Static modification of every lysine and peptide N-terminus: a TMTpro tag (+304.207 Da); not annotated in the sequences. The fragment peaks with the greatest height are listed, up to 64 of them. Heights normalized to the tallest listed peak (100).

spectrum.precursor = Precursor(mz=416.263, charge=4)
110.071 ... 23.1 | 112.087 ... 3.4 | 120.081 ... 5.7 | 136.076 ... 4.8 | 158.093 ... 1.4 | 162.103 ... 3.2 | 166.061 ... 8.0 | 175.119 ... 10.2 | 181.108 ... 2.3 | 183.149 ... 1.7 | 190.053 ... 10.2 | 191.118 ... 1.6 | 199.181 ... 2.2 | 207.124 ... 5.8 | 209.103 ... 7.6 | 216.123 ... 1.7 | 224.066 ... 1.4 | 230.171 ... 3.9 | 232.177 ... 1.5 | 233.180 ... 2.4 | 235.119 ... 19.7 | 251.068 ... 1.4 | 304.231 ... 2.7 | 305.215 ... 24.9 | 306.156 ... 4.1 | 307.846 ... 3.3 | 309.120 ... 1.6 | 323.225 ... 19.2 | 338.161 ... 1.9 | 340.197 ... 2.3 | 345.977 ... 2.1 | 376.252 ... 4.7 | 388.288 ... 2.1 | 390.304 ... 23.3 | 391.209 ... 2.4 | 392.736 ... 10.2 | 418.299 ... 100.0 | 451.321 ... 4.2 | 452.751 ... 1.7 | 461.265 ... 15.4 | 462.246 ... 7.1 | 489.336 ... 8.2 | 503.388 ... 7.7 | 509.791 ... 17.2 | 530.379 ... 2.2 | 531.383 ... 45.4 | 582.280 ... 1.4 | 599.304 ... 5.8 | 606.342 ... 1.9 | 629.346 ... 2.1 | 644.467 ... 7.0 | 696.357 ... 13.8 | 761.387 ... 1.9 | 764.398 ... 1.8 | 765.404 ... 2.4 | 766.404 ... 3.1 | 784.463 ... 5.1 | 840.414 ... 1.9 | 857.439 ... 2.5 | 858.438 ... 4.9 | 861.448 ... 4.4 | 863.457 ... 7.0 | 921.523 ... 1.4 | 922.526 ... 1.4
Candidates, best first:
* LLLPTPSQGK (90%)
PTMs: only the fixed ones; Chemical formula: C64[13C]14H134N14[15N]4O20; Monoisotopic mass: 1661.0373 Da; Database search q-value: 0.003; From protein: Isoform 2 of Centromere protein M (CENPM, Q9NSP4-2); Location: 110-119; Species: Homo sapiens; Observed mass: 1661.023 Da
Ion assignments:
110.071 ... 23.1 unknown | 112.087 ... 3.4 unknown | 120.081 ... 5.7 unknown | 136.076 ... 4.8 unknown | 158.093 ... 1.4 unknown | 162.103 ... 3.2 unknown | 166.061 ... 8.0 unknown | 175.119 ... 10.2 unknown | 181.108 ... 2.3 unknown | 183.149 ... 1.7 unknown | 190.053 ... 10.2 unknown | 191.118 ... 1.6 unknown | 199.181 ... 2.2 unknown | 207.124 ... 5.8 unknown | 209.103 ... 7.6 unknown | 216.123 ... 1.7 unknown | 224.066 ... 1.4 unknown | 230.171 ... 3.9 unknown | 232.177 ... 1.5 unknown | 233.180 ... 2.4 unknown | 235.119 ... 19.7 unknown | 251.068 ... 1.4 unknown | 304.231 ... 2.7 unknown | 305.215 ... 24.9 intact tag | 306.156 ... 4.1 unknown | 307.846 ... 3.3 unknown | 309.120 ... 1.6 unknown | 323.225 ... 19.2 unknown | 338.161 ... 1.9 unknown | 340.197 ... 2.3 unknown | 345.977 ... 2.1 unknown | 376.252 ... 4.7 unknown | 388.288 ... 2.1 unknown | 390.304 ... 23.3 a1 | 391.209 ... 2.4 unknown | 392.736 ... 10.2 unknown | 418.299 ... 100.0 b1 | 451.321 ... 4.2 y1 | 452.751 ... 1.7 y6-NH3++ | 461.265 ... 15.4 y6++ | 462.246 ... 7.1 unknown | 489.336 ... 8.2 unknown | 503.388 ... 7.7 a2 | 509.791 ... 17.2 y7++ | 530.379 ... 2.2 unknown | 531.383 ... 45.4 b2 | 582.280 ... 1.4 unknown | 599.304 ... 5.8 unknown | 606.342 ... 1.9 unknown | 629.346 ... 2.1 unknown | 644.467 ... 7.0 b3 | 696.357 ... 13.8 unknown | 761.387 ... 1.9 unknown | 764.398 ... 1.8 unknown | 765.404 ... 2.4 unknown | 766.404 ... 3.1 unknown | 784.463 ... 5.1 unknown | 840.414 ... 1.9 unknown | 857.439 ... 2.5 unknown | 858.438 ... 4.9 unknown | 861.448 ... 4.4 unknown | 863.457 ... 7.0 unknown | 921.523 ... 1.4 y6 | 922.526 ... 1.4 y6 13C

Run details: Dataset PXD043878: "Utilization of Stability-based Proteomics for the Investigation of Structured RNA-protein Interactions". In terms of species, the sample is from Homo sapiens. The sample: strain: LNCaP; material: nuclear lysate. Digestion: trypsin. Note that the data were acquired on Orbitrap Exploris 480 with HCD fragmentation.